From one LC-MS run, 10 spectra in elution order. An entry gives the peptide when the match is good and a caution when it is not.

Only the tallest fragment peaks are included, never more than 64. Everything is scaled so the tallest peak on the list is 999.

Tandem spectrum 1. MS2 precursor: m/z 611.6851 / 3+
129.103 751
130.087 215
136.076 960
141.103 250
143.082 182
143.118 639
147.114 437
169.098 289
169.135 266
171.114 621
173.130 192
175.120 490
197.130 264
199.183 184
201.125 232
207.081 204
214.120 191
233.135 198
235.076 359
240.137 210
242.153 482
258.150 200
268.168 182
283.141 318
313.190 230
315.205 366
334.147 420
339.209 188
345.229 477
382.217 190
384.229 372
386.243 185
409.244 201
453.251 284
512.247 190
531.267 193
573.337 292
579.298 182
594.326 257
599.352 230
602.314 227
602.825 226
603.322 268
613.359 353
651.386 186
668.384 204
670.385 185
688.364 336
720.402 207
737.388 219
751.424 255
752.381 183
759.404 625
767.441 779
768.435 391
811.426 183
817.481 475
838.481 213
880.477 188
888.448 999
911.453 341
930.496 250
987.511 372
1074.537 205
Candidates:
1) VAAAPVAAATTAAPAAAAAPAK (0.99)
Precursor error: +9.7 ppm | Intensity explained: 34% | Backbone bonds with an ion: 11 of 21 | Neutral mass: 1832.033 Da | Peptide ends: one end was not made by the enzyme
Identified fragments: 767.441 is y9 | 129.103 is y1-H2O | 143.118 is a2 | 171.114 is b2 | 242.153 is b3 | 147.114 is y1 | 384.229 is y9^2 | 315.205 is y3 | 453.251 is internal PAAAAA | 201.125 is y2-NH3 | 313.190 is b4 | 599.352 is y7 | 130.087 is y1-NH3 | 838.481 is y10 | 240.137 is internal AAP | 214.120 is internal AAA | 651.386 is b8 | 386.243 is y4 | 670.385 is y8 | 268.168 is internal APV

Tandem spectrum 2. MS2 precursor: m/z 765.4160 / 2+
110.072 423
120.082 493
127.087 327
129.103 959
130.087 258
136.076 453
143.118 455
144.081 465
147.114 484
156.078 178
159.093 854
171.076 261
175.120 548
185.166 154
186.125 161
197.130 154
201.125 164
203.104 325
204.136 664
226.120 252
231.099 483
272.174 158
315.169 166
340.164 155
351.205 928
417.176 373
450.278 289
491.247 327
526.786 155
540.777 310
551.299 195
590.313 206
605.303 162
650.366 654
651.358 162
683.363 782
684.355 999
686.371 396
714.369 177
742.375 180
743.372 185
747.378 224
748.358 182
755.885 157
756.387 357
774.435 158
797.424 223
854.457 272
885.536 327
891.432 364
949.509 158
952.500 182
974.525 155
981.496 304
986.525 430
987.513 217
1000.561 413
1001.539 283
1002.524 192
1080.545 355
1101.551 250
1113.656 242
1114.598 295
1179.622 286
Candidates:
1) TEWLDGK[Methyl]HVVFGK (0.85)
Precursor error: +8.9 ppm | Intensity explained: 51% | Backbone bonds with an ion: 9 of 12 | Neutral mass: 1528.817 Da
Identified fragments: 129.103 is y1-H2O | 351.205 is y3 | 159.093 is W immonium | 683.363 is b12-H2O^2 | 204.136 is y2 | 650.366 is y11^2 | 120.082 is F immonium | 147.114 is y1 | 231.099 is b2 | 110.072 is H immonium | 1000.561 is y9 | 417.176 is b3 | 1080.545 is b9 | 491.247 is b8^2 | 885.536 is y8 | 203.104 is a2 | 540.777 is b9^2 | 981.496 is b8 | 450.278 is y4 | 1179.622 is b10 | 130.087 is y1-NH3 | 1113.656 is y10 | 590.313 is b10^2 | 315.169 is internal DGK[Methyl] | 186.125 is y2-H2O

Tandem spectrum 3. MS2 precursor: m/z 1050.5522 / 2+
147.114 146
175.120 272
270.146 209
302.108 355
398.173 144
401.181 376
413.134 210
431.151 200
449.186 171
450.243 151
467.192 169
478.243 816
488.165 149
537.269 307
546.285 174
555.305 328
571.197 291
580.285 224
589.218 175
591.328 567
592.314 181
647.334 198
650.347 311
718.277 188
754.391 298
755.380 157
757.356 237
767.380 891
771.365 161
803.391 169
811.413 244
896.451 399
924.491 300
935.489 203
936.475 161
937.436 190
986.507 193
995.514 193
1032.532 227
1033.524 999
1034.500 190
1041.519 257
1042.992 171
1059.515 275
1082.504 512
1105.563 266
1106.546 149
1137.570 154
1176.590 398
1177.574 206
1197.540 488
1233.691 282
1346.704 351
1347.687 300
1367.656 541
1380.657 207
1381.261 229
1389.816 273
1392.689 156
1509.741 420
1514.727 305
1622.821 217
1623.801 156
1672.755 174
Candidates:
1) [Formyl]-AGIAHLYGIAGSTNVTGDQVK (0.50)
Neutral mass: 2099.090 Da
Identified fragments: 478.243 is b5 | 591.328 is b6 | 1509.741 is y15 | 1176.590 is y12 | 1346.704 is y14 | 924.491 is b9 | 754.391 is b7 | 1105.563 is y11 | 1041.519 is precursor-H2O^2 | 811.413 is b8 | 580.285 is y12-NH3^2 | 1622.821 is y16 | 270.146 is b3 | 647.334 is y6 | 995.514 is b10 | 546.285 is y5 | 755.380 is y15^2 | 147.114 is y1

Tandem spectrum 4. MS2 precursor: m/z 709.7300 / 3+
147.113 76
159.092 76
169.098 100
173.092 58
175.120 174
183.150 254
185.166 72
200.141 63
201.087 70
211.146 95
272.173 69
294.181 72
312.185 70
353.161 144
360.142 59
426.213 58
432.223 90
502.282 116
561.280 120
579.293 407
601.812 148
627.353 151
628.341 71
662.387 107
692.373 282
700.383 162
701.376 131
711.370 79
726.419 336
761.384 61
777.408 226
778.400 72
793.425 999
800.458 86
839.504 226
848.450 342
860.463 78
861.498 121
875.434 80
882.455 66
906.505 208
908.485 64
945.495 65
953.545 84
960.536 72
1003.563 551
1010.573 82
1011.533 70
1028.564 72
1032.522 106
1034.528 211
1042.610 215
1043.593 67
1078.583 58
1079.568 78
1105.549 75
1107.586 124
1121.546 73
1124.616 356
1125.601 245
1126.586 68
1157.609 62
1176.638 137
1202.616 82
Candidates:
1) AENGK[Methyl]LVINGNPITIFQER (0.80)
Neutral mass: 2126.168 Da
Identified fragments: 793.425 is y6 | 1003.563 is y8 | 579.293 is y4 | 1124.616 is b11 | 726.419 is b7 | 692.373 is y5 | 183.150 is internal PI-CO | 839.504 is b8 | 906.505 is y7 | 175.120 is y1 | 627.353 is b6 | 701.376 is y12^2 | 1107.586 is b11-NH3 | 561.280 is y4-H2O | 502.282 is y8^2 | 211.146 is internal PI | 432.223 is y3 | 953.545 is b9 | 1010.573 is b10 | 1028.564 is y18^2 | 201.087 is b2 | 200.141 is internal GK[Methyl] | 1157.609 is y10-NH3 | 173.092 is a2

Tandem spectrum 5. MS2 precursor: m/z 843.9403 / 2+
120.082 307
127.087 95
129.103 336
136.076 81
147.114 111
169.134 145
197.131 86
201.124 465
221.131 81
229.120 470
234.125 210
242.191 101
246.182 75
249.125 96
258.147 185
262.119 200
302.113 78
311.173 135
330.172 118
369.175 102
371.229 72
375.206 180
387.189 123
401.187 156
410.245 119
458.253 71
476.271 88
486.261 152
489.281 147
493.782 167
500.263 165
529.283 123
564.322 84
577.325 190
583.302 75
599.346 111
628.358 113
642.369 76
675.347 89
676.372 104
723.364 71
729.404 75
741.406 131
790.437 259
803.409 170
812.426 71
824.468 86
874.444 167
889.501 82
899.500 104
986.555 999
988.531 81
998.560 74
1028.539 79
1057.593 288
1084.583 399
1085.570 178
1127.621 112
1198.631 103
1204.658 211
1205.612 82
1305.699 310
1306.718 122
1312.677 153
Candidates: unknown
Neutral mass: 1685.866 Da

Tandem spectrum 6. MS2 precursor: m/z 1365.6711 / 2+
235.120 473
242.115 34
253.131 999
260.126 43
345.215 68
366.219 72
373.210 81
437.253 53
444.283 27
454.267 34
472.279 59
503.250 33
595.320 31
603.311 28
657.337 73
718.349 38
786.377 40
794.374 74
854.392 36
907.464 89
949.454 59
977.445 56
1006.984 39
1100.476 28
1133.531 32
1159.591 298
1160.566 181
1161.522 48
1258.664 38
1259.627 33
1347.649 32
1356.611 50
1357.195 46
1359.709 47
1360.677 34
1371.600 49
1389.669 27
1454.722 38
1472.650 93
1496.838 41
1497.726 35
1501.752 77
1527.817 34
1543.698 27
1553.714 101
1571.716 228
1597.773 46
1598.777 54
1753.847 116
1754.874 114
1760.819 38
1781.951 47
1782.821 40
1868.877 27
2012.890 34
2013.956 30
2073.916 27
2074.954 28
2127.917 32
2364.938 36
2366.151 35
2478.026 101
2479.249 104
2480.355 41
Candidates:
1) TTGIVMDSGDGVTHTVPIYEGYALPH (0.99)
Precursor error: +9.9 ppm | Intensity explained: 65% | Backbone bonds with an ion: 16 of 25 | Neutral mass: 2729.328 Da | Peptide ends: one end was not made by the enzyme
Identified fragments: 253.131 is y2 | 235.120 is y2-H2O | 1159.591 is y10 | 1571.716 is b16 | 1553.714 is b16-H2O | 1472.650 is b15 | 373.210 is b4 | 657.337 is y6 | 366.219 is y3 | 345.215 is a4 | 472.279 is b5 | 949.454 is y8 | 977.445 is b10 | 1598.777 is y14 13C | 437.253 is y4 | 1371.600 is b14 | 1359.709 is y12 | 1597.773 is y14 | 260.126 is b3 | 786.377 is y7 | 1006.984 is y19^2 | 718.349 is b7 | 1258.664 is y11 | 242.115 is b3-H2O | 454.267 is b5-H2O | 503.250 is internal PIYE | 1133.531 is b12 | 603.311 is b6 | 444.283 is a5

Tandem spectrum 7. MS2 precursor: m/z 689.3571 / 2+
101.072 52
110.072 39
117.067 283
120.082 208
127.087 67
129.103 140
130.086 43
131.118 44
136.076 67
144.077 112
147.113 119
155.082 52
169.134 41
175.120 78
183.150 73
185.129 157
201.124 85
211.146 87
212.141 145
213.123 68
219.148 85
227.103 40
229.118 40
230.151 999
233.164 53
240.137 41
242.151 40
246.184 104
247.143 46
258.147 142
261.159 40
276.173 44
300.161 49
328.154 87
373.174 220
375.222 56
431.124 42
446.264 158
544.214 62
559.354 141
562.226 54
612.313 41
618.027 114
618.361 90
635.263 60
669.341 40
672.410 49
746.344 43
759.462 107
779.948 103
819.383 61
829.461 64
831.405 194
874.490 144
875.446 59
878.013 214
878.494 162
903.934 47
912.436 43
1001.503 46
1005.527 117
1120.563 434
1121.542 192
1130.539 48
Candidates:
1) [Carbamidomethyl]-SLDMDSIIAEVK (0.55)
Neutral mass: 1376.700 Da
Identified fragments: 230.151 is a2 | 1120.563 is y10 | 117.067 is a1 | 373.174 is b3 | 446.264 is y4 | 185.129 is internal IA | 874.490 is y8 | 258.147 is b2 | 559.354 is y5 | 129.103 is y1-H2O | 147.113 is y1 | 1005.527 is y9 | 759.462 is y7 | 246.184 is y2 | 201.124 is internal SI | 375.222 is y3 | 130.086 is y1-NH3 | 240.137 is b2-H2O | 229.118 is internal LD

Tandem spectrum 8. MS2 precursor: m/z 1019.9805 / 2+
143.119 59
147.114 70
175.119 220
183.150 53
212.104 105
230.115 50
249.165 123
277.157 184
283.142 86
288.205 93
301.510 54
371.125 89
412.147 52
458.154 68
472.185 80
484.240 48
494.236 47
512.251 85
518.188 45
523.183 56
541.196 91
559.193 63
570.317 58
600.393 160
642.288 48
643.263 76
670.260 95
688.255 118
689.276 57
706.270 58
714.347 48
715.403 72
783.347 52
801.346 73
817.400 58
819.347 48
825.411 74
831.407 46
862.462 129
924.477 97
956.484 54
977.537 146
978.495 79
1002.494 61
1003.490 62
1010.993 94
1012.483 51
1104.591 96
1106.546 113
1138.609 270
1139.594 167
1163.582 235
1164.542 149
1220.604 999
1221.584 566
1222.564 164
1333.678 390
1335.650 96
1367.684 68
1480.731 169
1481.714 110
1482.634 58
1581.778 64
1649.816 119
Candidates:
1) STN[Ammonia-loss]GDTFLGGEDFDQALLR (0.70)
Neutral mass: 2037.946 Da
Identified fragments: 1220.604 is y11 | 1333.678 is y12 | 1163.582 is y10 | 175.119 is y1 | 1480.731 is y13 | 600.393 is y5 | 862.462 is y7 | 688.255 is b7-H2O | 1106.546 is y9 | 288.205 is y2 | 541.196 is b6-H2O | 801.346 is b8-H2O | 715.403 is y6 | 458.154 is b5 | 1581.778 is y14 | 559.193 is b6 | 706.270 is b7 | 819.347 is b8

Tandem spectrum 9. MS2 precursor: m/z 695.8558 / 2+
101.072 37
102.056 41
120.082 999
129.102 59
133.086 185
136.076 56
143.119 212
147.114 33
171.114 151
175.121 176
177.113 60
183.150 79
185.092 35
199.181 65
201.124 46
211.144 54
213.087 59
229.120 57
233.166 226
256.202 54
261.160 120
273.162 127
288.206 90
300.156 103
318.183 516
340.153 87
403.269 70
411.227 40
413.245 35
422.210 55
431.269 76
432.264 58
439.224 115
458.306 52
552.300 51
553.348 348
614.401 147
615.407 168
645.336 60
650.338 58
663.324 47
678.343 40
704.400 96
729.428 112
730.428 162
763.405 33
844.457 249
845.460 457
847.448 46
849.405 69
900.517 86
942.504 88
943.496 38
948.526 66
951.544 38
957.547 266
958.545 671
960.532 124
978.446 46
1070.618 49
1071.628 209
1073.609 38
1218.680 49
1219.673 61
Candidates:
1) AIDLEEMASGLNK (0.50)
Neutral mass: 1389.697 Da
Identified fragments: 261.160 is y2 | 300.156 is b3 | 431.269 is y4 | 849.405 is y8 | 129.102 is y1-H2O | 978.446 is y9 | 102.056 is E immonium | 413.245 is b4 | 147.114 is y1

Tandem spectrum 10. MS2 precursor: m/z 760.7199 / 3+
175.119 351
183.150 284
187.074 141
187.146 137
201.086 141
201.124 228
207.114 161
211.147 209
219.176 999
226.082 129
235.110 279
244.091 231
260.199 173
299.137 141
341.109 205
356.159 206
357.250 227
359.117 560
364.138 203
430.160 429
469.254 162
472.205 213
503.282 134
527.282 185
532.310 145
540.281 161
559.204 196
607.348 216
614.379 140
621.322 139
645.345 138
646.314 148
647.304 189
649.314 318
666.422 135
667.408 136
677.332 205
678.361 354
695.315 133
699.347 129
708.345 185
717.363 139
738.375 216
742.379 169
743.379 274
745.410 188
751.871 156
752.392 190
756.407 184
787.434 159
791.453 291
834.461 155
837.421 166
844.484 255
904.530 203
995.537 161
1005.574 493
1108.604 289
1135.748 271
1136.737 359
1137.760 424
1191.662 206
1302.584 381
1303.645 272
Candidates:
1) [Formyl]-SQDAEVGDGTTSVTLLAAEFLK (0.40)
Neutral mass: 2279.138 Da
Identified fragments: 359.117 is b3 | 430.160 is b4 | 791.453 is y7 | 244.091 is b2 | 607.348 is y5 | 341.109 is b3-H2O | 559.204 is b5 | 260.199 is y2 | 226.082 is b2-H2O

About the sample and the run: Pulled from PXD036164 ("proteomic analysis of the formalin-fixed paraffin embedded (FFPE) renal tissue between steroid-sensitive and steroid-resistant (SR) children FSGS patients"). The biological source of the sample is Homo sapiens. Conditions of this sample: material: kidney biopsy, formalin-fixed paraffin-embedded; clinical group: focal segmental glomerulosclerosis (children). Enzymatic digestion was performed using trypsin. The measurements used Q Exactive HF as the mass spectrometer and HCD for fragmentation.